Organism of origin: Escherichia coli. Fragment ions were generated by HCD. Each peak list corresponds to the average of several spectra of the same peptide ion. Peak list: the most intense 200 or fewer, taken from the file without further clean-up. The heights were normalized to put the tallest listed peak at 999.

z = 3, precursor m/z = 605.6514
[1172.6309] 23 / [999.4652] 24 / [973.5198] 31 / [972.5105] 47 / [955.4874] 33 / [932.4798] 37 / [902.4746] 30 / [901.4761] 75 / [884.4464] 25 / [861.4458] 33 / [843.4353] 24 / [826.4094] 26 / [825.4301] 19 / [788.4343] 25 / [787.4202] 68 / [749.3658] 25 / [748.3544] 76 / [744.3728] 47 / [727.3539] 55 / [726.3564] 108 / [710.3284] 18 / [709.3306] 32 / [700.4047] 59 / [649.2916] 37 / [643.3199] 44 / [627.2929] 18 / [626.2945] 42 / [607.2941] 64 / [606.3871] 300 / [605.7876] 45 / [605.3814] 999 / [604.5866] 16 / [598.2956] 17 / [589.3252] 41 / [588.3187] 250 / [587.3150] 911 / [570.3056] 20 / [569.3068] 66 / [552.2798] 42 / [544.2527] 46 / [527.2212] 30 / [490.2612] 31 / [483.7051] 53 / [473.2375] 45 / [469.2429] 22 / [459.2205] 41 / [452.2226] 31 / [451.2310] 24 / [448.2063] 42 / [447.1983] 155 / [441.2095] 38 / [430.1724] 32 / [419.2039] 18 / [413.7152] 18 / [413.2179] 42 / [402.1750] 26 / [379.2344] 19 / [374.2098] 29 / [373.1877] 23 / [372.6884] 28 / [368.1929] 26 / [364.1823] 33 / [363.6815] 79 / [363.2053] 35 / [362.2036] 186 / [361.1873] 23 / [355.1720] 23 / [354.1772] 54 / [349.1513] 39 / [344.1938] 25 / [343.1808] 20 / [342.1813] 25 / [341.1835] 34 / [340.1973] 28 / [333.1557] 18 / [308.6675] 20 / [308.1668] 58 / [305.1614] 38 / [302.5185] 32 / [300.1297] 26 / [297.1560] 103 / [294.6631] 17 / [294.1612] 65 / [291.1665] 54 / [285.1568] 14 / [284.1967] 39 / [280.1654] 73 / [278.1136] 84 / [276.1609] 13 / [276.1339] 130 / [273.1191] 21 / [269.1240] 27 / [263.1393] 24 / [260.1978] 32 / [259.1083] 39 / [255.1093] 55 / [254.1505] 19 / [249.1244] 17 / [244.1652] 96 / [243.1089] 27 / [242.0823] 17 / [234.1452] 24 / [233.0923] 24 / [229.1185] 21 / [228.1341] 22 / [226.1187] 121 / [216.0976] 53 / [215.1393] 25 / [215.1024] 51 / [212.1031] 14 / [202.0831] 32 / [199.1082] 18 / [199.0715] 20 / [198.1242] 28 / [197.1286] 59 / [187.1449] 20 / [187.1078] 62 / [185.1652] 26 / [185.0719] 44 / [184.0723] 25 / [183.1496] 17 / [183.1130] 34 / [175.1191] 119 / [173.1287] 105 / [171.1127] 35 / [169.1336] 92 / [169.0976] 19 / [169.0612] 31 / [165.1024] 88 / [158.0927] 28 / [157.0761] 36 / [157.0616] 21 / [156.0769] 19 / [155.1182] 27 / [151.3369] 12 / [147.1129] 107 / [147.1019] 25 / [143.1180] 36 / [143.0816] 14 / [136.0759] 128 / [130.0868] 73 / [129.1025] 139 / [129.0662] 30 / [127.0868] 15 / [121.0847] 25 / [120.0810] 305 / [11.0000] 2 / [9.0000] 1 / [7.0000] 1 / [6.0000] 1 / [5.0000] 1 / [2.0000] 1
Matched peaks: 147.1129 y1 +K, 234.1452 y2 +S, 291.1665 y3 +G, 362.2036 y4 +A, 490.2612 y5 +Q, 587.3150 y6 +P, 294.1612 y6 2+, 700.4047 y7 +I, 901.4761 y9 +NS, 972.5105 y10 +A, 1172.6309 y12 +TV, 276.1339 b2 +FQ, 333.1557 b3 +G, 447.1983 b4 +N, 544.2527 b5 +P, 643.3199 b6 +V, 744.3728 b7 +T, 843.4353 b8 +V, 129.1025 y1-H2O, 130.0868 y1-NH3, 344.1938 y4-H2O, 473.2375 y5-NH3, 569.3068 y6-H2O, 285.1568 y6-H2O 2+, 884.4464 y9-NH3, 955.4874 y10-NH3, 259.1083 b2-NH3, 430.1724 b4-NH3, 527.2212 b5-NH3, 626.2945 b6-NH3, 726.3564 b7-H2O, 825.4301 b8-H2O, 826.4094 b8-NH3, 305.1614 a3, 419.2039 a4, 129.0662 int AG, 143.1180 int VA-CO, 169.1336 int PV-CO, 171.1127 int VA, 184.0723 int NS-H2O, 197.1286 int PV, 198.1242 int PQ-CO, 202.0831 int NS, 212.1031 int NP, 216.0976 int AGS, 226.1187 int PQ, 255.1093 int ANS-H2O, 269.1240 int GNP, 273.1191 int ANS, 297.1560 int PQA, 300.1297 int QGN, 354.1772 int PQAG, 368.1929 int GNPV, 441.2095 int PQAGS, 120.0810 immonium F, 121.0847 immonium F isotope, 294.6631 y6 2+ isotope, 363.2053 y4 isotope, 448.2063 b4 isotope, 570.3056 y6-H2O isotope, 588.3187 y6 isotope, 589.3252 y6 2nd isotope, 627.2929 b6-NH3 isotope, 727.3539 b7-H2O isotope, 902.4746 y9 isotope, 973.5198 y10 isotope
Sequence: FQGNPVTVANSIPQAGSK, confident
Modifications: none | Monoisotopic mass: 1813.9323 Da | Intensity explained: 52% | Bonds covered: 15 of 17 | Source protein: Thiol peroxidase (tpx, P0A862) | Order taken from the database: F1-Q2, N10-S11